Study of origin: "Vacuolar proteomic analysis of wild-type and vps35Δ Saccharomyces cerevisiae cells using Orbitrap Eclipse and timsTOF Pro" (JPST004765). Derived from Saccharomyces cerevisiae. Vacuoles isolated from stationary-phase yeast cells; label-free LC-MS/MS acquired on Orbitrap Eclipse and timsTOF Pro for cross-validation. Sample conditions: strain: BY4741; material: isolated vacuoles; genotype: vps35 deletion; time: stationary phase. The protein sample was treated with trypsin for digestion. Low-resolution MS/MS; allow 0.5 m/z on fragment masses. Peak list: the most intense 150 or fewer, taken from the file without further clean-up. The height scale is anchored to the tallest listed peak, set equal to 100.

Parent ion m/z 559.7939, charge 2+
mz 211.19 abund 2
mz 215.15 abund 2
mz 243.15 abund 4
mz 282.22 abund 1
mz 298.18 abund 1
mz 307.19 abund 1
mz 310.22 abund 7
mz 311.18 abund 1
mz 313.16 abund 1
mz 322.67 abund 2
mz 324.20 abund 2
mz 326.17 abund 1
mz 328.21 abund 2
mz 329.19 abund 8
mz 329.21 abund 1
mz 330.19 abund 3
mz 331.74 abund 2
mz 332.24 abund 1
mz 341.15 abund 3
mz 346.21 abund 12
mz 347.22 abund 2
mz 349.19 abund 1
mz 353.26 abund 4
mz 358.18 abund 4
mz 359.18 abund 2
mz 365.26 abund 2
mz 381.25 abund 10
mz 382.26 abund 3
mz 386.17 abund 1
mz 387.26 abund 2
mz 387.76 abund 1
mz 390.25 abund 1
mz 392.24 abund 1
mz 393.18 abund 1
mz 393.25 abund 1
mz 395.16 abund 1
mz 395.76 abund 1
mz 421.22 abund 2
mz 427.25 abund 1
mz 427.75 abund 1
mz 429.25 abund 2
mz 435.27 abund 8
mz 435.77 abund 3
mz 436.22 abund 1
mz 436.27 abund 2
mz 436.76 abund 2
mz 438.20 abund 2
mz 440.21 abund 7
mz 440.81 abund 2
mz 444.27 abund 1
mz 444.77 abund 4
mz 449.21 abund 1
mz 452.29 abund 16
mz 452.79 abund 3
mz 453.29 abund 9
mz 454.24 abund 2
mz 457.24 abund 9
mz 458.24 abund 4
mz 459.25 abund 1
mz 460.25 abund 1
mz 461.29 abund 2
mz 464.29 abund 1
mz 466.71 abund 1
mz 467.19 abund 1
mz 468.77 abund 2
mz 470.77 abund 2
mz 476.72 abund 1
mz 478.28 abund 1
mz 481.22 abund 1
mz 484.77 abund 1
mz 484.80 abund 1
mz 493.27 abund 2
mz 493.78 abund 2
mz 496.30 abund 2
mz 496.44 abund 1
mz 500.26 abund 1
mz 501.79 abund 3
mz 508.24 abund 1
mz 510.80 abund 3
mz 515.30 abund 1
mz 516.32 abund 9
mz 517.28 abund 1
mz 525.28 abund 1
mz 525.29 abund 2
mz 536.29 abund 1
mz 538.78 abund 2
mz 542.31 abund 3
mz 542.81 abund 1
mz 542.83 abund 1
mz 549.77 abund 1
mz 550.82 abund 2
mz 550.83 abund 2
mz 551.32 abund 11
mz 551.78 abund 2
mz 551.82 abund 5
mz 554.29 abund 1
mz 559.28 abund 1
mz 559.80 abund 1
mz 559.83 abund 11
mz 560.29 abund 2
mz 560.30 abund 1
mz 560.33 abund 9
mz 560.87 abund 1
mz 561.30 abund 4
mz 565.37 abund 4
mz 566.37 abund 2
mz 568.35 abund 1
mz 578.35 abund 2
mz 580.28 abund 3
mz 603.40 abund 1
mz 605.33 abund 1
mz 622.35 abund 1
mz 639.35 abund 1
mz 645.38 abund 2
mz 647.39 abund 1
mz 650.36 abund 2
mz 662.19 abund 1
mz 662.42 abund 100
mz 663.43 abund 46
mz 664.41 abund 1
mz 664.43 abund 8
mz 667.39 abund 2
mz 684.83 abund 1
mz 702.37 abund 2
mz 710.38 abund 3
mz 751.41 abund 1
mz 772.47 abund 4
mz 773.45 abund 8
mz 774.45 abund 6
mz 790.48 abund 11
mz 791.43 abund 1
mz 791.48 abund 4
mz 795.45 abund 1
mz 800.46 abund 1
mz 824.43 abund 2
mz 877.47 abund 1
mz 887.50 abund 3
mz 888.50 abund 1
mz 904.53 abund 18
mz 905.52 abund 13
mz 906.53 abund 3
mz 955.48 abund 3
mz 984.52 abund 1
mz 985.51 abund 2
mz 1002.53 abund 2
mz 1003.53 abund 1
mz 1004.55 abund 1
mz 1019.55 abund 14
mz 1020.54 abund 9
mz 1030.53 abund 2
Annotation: y6 (662.42), y6 isotope (663.43), y8 (904.53), y4 (452.29), y9 (1019.55), y8 isotope (905.52), y7 (790.48), y3 (381.25), y9 isotope (1020.54), b4 (457.24), b3 (329.19), y4-NH3 (435.27), y7-NH3 (773.45), y2 (310.22), b4-NH3 (440.21), y7-H2O (772.47), y5 (565.37), y8++ (452.79), y3 isotope (382.26), y8-NH3 (887.50), b9-NH3 (955.48), a7 (710.38), b2 (215.15), y8-NH3 isotope (888.50)
Candidate: VDNQPLAAYK (confident, 99%)
PTMs: none
Formula: C50H79N13O16
Matched intensity: 52%
Bond coverage: 8 of 9
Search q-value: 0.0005
Termini: one end was not made by the enzyme